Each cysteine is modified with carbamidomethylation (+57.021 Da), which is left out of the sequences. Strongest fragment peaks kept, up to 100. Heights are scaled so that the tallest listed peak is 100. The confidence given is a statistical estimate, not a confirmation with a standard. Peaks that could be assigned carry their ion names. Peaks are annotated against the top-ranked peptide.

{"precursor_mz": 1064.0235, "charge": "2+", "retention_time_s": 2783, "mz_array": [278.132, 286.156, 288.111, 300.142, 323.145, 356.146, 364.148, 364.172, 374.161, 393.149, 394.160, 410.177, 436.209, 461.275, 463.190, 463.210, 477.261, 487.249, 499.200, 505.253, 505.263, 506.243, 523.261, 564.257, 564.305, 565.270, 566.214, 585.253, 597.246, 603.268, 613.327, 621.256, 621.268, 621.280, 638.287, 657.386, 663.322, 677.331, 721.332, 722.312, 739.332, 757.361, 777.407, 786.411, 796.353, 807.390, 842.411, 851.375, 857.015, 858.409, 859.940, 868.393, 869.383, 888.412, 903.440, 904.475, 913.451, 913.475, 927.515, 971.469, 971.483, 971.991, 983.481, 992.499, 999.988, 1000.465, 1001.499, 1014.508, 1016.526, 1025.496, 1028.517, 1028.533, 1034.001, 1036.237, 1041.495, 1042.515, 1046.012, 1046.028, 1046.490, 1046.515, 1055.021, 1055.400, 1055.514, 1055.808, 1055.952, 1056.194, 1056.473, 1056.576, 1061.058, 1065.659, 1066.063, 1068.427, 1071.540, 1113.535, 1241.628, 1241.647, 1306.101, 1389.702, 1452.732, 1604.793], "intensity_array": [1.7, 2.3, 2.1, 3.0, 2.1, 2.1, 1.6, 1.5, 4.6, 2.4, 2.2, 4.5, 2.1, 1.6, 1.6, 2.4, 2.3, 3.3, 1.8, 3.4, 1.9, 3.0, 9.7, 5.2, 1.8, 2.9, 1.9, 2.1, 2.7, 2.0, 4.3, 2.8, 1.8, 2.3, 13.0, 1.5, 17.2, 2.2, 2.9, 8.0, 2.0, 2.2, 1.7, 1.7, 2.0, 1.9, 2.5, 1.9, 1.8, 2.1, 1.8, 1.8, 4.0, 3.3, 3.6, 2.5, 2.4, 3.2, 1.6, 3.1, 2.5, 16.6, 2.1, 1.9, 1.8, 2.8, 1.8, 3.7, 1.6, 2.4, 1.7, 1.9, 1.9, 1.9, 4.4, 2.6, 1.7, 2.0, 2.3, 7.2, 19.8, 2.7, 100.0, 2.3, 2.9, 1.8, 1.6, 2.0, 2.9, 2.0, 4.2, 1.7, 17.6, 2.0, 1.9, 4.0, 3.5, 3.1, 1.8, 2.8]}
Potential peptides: unassigned
Precursor neutral mass: 2126.032 Da

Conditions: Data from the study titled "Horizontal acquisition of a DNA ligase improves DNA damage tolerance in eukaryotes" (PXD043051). Sample source (organism): Adineta vaga. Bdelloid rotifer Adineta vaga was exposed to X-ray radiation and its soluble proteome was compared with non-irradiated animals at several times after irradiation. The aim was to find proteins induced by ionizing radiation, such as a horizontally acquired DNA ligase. Experimental condition: material: whole animal soluble protein extract. Cleaved with trypsin. Note that the instrument was timsTOF Pro.